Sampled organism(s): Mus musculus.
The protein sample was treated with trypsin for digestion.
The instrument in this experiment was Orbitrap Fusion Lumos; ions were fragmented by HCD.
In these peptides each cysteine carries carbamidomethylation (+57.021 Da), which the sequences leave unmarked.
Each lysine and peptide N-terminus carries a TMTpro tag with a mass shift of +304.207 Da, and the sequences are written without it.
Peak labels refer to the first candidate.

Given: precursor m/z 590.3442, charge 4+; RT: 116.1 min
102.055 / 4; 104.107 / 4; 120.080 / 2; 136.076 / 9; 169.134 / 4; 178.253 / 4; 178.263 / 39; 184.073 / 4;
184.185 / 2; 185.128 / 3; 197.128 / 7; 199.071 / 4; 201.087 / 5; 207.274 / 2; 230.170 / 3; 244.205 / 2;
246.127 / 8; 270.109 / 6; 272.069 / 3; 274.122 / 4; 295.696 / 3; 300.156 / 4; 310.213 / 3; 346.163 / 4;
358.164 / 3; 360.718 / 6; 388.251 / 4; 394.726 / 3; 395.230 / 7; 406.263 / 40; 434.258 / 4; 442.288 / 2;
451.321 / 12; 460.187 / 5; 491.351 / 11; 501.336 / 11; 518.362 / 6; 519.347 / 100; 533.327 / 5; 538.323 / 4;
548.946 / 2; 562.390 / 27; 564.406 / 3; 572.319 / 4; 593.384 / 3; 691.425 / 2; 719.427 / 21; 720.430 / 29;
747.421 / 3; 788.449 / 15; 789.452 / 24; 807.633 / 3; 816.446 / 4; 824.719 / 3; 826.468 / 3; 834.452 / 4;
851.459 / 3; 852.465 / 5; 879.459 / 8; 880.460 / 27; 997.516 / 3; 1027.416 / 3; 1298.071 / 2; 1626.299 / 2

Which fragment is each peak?
Imm-E at 102.055; Imm-Y at 136.076; a1+ at 406.263; b1+ at 434.258; y1+ at 451.321; b2+ at 533.327; y2+ at 564.406; a4+ at 719.427; b4+ at 747.421; b5-H2O+ at 816.446; y4+ at 826.468; b5+ at 834.452; b6+ at 997.516

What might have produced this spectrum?
EVVDSYLPVILDM[+15.9949]IK, 99%

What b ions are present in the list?
b1, b2, b4, b5 and b6.

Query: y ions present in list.
y1, y2 and y4.